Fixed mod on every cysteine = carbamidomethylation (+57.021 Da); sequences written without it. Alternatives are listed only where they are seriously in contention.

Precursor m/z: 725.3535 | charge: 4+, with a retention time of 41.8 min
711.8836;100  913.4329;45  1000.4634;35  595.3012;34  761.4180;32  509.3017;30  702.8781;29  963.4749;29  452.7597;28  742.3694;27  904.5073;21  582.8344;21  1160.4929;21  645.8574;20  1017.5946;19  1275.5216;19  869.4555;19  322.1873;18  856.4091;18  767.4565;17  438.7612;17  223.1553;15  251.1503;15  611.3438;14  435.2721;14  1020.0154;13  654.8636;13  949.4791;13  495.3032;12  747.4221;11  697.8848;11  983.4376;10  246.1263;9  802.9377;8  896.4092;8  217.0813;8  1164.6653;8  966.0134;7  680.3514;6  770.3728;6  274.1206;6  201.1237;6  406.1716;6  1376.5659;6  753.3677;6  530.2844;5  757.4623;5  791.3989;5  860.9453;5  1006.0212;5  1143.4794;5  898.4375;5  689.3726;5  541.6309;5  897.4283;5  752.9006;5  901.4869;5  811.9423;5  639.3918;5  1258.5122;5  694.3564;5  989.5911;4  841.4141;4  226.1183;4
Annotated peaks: int. VT 201.1237, int. TD 217.0813, int. HL-CO 223.1553, int. CL-CO 246.1263, int. HL 251.1503, int. CL 274.1206, y2 322.1873, int. FGSN 406.1716, y3 435.2721, b7²⁺ 452.7597, b8²⁺ 509.3017, b14³⁺ 541.6309, b9²⁺ 582.8344, y4 595.3012, b10²⁺ 611.3438, b5 639.3918, b11-H2O²⁺ 645.8574, b11²⁺ 654.8636, b12-H2O²⁺ 702.8781, b12²⁺ 711.8836, y5 742.3694, b13-NH3²⁺ 752.9006, b13²⁺ 761.4180, b6 767.4565, b14-H2O²⁺ 802.9377, b14²⁺ 811.9423, y6 856.4091, b15-NH3²⁺ 860.9453, b15²⁺ 869.4555, y7-NH3 896.4092, b7 904.5073, y7 913.4329, b16²⁺ 949.4791, y8-NH3 983.4376, y8 1000.4634, b8 1017.5946, y9-NH3 1143.4794, y9 1160.4929, b9 1164.6653, y10-NH3 1258.5122, y10 1275.5216, y11 1376.5659
Peptide matches:
1. ILRQQQHLFGSNVTDCSGNFCLFR at M+1: 90%
Formula: C125H193N39O37S2; Share of listed intensity explained: 81%; Backbone bonds with an ion: 18 of 23; Protein match: Serotransferrin (TF, P02787); Taxon: Homo sapiens; Observed mass: 2897.385 Da (M+1 peak); Residues whose order the peaks leave open: I1-Q5, F23-R24

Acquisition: The sample was obtained from Homo sapiens. Sample details: strain: primary adipose-derived stem cells; medium: StemPro E8 serum- and albumin-free medium; time: 24 h preconditioning; method: nanoUPLC C18 reversed phase, Q Exactive Plus, positive mode, label-free. The enzyme used for digestion was trypsin. Precursor fragmentation: HCD.